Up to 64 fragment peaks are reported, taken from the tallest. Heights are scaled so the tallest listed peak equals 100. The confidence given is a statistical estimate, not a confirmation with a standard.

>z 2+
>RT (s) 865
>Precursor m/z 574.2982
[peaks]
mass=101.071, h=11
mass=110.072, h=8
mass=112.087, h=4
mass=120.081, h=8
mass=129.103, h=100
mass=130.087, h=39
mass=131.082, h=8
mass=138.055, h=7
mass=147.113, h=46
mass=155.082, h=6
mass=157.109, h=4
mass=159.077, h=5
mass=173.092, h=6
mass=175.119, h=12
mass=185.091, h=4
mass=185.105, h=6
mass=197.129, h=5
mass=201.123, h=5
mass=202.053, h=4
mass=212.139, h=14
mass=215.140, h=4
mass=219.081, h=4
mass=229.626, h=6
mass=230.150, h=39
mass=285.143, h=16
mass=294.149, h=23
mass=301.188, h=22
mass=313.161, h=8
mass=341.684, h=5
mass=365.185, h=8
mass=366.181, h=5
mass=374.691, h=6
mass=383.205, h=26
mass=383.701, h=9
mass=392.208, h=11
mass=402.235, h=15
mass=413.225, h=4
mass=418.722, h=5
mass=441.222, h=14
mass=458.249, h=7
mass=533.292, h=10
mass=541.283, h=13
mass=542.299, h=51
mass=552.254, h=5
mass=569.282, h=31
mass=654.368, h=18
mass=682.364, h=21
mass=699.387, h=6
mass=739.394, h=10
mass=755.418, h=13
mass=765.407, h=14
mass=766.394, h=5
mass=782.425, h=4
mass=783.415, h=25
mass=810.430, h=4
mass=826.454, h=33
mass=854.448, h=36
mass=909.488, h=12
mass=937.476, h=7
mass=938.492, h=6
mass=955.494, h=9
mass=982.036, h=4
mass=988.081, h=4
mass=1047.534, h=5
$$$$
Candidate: [Formyl]-RQQQLTAM[Oxidation]K (prob. 75%); else other (prob. 25%)
What each peak is: 101.071 [imm Q] | 112.087 [imm R-NH3] | 129.103 [y1-H2O] | 130.087 [y1-NH3] | 147.113 [y1] | 155.082 [internal TA-H2O] | 157.109 [a1] | 173.092 [internal TA] | 185.105 [b1] | 197.129 [internal LT-H2O] | 215.140 [internal LT] | 219.081 [internal AM[Oxidation]] | 230.150 [y2-CH4SO] | 285.143 [b4++] | 294.149 [y2] | 301.188 [y3-CH4SO] | 313.161 [b2] | 341.684 [b5++] | 365.185 [y3] | 383.205 [b6-H2O++] | 383.701 [b6-NH3++] | 392.208 [b6++] | 402.235 [y4-CH4SO] | 413.225 [a3] | 418.722 [b7-H2O++] | 441.222 [b3] | 541.283 [a4] | 542.299 [precursor-CH4SO++] | 552.254 [b4-NH3] | 569.282 [b4] | 654.368 [a5] | 682.364 [b5] | 755.418 [a6] | 765.407 [b6-H2O] | 766.394 [b6-NH3] | 783.415 [b6] | 826.454 [a7] | 854.448 [b7]

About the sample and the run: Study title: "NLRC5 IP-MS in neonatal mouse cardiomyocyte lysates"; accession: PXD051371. Sample organism: Mus musculus. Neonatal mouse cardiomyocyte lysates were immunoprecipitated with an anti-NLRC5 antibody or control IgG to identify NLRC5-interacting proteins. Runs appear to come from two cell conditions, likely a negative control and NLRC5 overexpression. enzyme=trypsin. Spectra were recorded on Q Exactive HF using HCD fragmentation.